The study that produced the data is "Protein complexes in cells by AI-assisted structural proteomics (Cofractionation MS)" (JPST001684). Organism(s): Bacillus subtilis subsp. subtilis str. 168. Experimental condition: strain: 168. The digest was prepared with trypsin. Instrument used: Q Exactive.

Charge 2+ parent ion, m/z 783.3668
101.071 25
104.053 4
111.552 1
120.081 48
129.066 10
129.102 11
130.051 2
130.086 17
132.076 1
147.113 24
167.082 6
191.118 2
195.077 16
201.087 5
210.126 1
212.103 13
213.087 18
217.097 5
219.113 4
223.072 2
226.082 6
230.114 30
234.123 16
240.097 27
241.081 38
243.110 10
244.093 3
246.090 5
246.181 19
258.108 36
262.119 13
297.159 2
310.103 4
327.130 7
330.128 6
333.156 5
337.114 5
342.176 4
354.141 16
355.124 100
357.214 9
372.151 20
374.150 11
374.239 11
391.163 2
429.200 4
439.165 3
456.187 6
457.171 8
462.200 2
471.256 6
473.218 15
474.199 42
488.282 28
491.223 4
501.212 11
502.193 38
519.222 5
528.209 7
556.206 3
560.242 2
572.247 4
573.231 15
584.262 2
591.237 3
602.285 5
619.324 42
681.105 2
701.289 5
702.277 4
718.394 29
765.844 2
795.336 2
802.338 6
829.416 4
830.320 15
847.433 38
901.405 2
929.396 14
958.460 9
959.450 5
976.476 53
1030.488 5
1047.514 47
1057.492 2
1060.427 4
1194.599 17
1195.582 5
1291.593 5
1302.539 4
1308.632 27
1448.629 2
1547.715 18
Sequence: QENFAEEVMNQVK
How sure: firm
Theoretical neutral mass: 1564.7192 Da
Mass error: -0.1 ppm
Protein match: Elongation factor Ts (tsf, P80700)
Location: 280-292
Taxon: Bacillus subtilis
Observed mass: 1564.719 Da
Residues the ladder does not order: Q1-E2
Ions assigned: 101.07: a1, 104.05: Imm-M, 120.08: Imm-F, 129.10: y1-H2O, 130.09: y1-NH3, 147.11: y1, 191.12: int. FA-CO, 201.09: int. AE, 219.11: int. FA, 226.08: int. EN-H2O, 230.11: a2, 234.12: int. NF-CO, 240.10: b2-H2O, 241.08: b2-NH3, 243.11: int. NQ, 244.09: int. EN, 246.09: int. MN, 246.18: y2, 258.11: b2, 262.12: int. NF, 330.13: int. AEE, 333.16: int. NFA, 342.18: int. NQV, 354.14: b3-H2O, 355.12: b3-NH3, 357.21: y3-NH3, 372.15: b3, 374.15: int. MNQ, 374.24: y3, 391.16: int. ENF, 429.20: int. AEEV, 462.20: int. ENFA, 471.26: y4-NH3, 473.22: int. VMNQ, 474.20: int. EVMN, 488.28: y4, 491.22: a4, 501.21: b4-H2O, 502.19: b4-NH3, 519.22: b4, 572.25: b5-H2O, 573.23: b5-NH3, 619.32: y5, 701.29: b6-H2O, 702.28: b6-NH3, 718.39: y6, 829.42: y7-H2O, 847.43: y7, 929.40: b8-H2O, 958.46: y8-H2O, 959.45: y8-NH3, 976.48: y8, 1030.49: y9-NH3, 1047.51: y9, 1060.43: b9-H2O, 1291.59: y11-NH3, 1302.54: b11-H2O, 1308.63: y11